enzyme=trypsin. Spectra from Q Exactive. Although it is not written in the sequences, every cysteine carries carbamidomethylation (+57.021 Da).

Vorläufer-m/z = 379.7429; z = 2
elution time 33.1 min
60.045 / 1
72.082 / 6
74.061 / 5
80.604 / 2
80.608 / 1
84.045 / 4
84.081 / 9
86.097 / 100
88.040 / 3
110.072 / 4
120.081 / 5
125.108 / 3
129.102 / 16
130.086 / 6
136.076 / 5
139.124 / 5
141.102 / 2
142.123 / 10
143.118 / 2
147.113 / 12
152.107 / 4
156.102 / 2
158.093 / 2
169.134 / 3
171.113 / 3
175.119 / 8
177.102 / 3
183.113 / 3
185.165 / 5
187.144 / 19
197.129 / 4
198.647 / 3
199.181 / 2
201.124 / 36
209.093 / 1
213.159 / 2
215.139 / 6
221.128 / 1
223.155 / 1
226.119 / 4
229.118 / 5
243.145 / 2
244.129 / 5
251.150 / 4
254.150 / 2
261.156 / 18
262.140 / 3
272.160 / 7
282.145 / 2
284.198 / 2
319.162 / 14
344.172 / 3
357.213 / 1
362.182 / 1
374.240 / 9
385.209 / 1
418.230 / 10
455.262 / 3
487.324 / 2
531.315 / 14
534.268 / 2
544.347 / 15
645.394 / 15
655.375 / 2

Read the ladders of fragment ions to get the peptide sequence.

The precursor sits at m/z 379.7429 with charge 2+, so the neutral mass is 757.471 Da.

y ladder, starting at 19.018 for water plus a proton, read from the C-terminus:
y1 147.113: +128.095 = K
y2 261.156: +114.043 = N
y3 374.240: +113.084 = L/I
y4 487.324: +113.084 = L/I
y5 544.347: +57.023 = G
y6 645.394: +101.047 = T
What is left from the last y ion to MH+: 113.08 = L/I

b series, N-terminal end first, starting from the mass of a proton (1.007):
b2 215.139: +214.132 = a mass that would fit L/I + T
b3 272.160: +57.021 = G

Assigned peptide LTGLLNK, theoretical mass 757.470 Da. Caveat: nothing in these steps tells L from I.

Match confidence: 0.99
What each peak is: 147.113 y1, 261.156 y2, 374.240 y3, 487.324 y4, 544.347 y5, 645.394 y6, 215.139 b2, 272.160 b3, 129.102 y1-H2O, 130.086 y1-NH3, 243.145 y2-H2O, 244.129 y2-NH3, 357.213 y3-NH3, 197.129 b2-H2O, 254.150 b3-H2O, 187.144 a2, 143.118 int. GL-CO, 171.113 int. GL, 284.198 int. GLL, 74.061 imm. T, 84.081 imm. K-NH3, 86.097 imm. L/I